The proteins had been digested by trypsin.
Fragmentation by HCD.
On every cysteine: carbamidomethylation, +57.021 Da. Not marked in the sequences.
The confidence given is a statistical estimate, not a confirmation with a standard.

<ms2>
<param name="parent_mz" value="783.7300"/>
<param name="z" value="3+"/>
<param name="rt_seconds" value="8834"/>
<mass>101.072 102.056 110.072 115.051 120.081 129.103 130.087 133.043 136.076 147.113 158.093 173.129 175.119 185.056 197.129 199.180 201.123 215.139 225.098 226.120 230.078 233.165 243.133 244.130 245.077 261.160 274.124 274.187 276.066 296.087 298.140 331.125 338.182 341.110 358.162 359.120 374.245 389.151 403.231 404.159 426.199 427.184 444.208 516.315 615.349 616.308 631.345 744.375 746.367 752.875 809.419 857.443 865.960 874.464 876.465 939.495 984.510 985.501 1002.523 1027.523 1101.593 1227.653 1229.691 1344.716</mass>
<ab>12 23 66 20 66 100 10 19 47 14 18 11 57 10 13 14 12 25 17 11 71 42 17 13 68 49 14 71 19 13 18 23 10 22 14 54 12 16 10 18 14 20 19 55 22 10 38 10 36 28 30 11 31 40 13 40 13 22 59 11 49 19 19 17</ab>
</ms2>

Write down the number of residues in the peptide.
Length: 20 residues.

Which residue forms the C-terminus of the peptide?
It is arginine (R).

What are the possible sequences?
GGDEIFLLCDKVQKDDIEVR
Posterior probability: 99%
Other contenders: -

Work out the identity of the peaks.
101.072 → Q immonium
102.056 → E immonium
115.051 → b(2)
120.081 → F immonium
133.043 → C(cam) immonium
158.093 → y(1)-NH3
175.119 → y(1)
215.139 → EI-CO internal
230.078 → b(3)
233.165 → IF-CO internal
243.133 → EI internal
244.130 → DK internal
245.077 → DE internal
261.160 → IF internal
274.124 → LC internal
274.187 → y(2)
276.066 → CD internal
331.125 → a(4)
341.110 → b(4)-H2O
358.162 → DEI internal
359.120 → b(4)
374.245 → IFL internal
389.151 → LCD internal
403.231 → y(3)
404.159 → CDK internal
516.315 → y(4)
615.349 → y(10)(2+)
631.345 → y(5)
746.367 → y(6)
752.875 → y(12)(2+)
809.419 → y(13)(2+)
857.443 → y(7)-NH3
865.960 → y(14)(2+)
874.464 → y(7)
939.495 → y(15)(2+)
984.510 → y(8)-H2O
985.501 → y(8)-NH3
1002.523 → y(8)
1101.593 → y(9)
1229.691 → y(10)
1344.716 → y(11)

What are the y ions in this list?
y1, y2, y3, y4, y5, y6, y7, y8, y9, y10, y11, y12, y13, y14 and y15.

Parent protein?
Proto-oncogene c-Rel (REL, Q04864), residues 200 to 219.

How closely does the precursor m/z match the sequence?
Theoretical m/z 783.7300; mass error 0.0 ppm.

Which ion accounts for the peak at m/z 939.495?
Identity of m/z 939.495: y(15)(2+) - the last 15 residues (FLLCDKVQKDDIEVR), charge 2+.